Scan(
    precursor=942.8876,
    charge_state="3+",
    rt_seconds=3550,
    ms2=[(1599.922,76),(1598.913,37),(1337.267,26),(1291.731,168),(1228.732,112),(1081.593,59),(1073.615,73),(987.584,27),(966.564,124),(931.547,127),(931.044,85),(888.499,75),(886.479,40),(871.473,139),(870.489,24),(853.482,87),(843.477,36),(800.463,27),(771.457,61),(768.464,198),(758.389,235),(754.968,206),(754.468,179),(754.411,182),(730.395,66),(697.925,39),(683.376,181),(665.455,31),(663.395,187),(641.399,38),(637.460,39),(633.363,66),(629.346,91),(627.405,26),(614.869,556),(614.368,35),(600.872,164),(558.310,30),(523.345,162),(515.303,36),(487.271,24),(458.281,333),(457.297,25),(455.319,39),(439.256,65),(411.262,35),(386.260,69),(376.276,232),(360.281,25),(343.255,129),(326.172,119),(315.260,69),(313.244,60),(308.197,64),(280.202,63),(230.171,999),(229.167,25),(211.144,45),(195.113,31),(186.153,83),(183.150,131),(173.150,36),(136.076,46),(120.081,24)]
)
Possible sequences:
#1 [TMT6plex]-LDGNEIK[TMT6plex]PPIPIDLVAC[Carbamidomethyl]FK[TMT6plex] (99%)
Modified residues: a TMT 6/10/11-plex tag on the N-terminus, a TMT 6/10/11-plex tag on K7, carbamidomethylation on C17 and a TMT 6/10/11-plex tag on K19; Chemical formula: C122[13C]12H219N26[15N]3O34S; Precursor error: +2.7 ppm; Taxon: Mus musculus; Observed mass: 2825.641 Da; Order not fixed by the main ion series: P9-I10, P11-I12
Peaks accounted for:
* 230.17 = tag ion
* 614.87 = b7(2+)
* 458.28 = b2
* 758.39 = b5
* 376.28 = y1
* 768.46 = b10(2+)
* 663.40 = b8(2+)
* 754.41 = y4
* 683.38 = y3
* 1291.73 = y9
* 523.35 = y2
* 871.47 = b6
* 183.15 = int. PI-CO
* 343.26 = b1
* 931.55 = b13(2+) 13C
* 966.56 = y6
* 326.17 = int. PID
* 1228.73 = b7
* 629.35 = b4
* 853.48 = y5
* 931.04 = b13(2+)
* 315.26 = a1
* 633.36 = int. PPIPID
* 730.40 = a5
* 439.26 = int. IPID
* 308.20 = int. PPI
* 771.46 = y16(3+)
* 1081.59 = y7
* 211.14 = int. PI
* 455.32 = int. K[TMT6plex]P
* 1598.91 = y12
* 843.48 = a6
* 515.30 = b3
* 195.11 = int. PP
* 665.46 = int. IK[TMT6plex]PP
* 987.58 = b14(2+)
* 120.08 = imm. F

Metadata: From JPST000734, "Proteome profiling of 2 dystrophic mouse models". The sample was taken from Mus musculus. Sample conditions: strain: C57BL/6 background; material: tibialis anterior muscle; health: mixed: healthy and Duchenne muscular dystrophy models; time: 16 weeks of age; multiplexed genotypes: wild type, mdx, mdx52 (3 mice each); fraction: IEF fraction 46. Digestion of the proteins employed trypsin. Fragmentation was carried out by HCD, with Q Exactive as the instrument.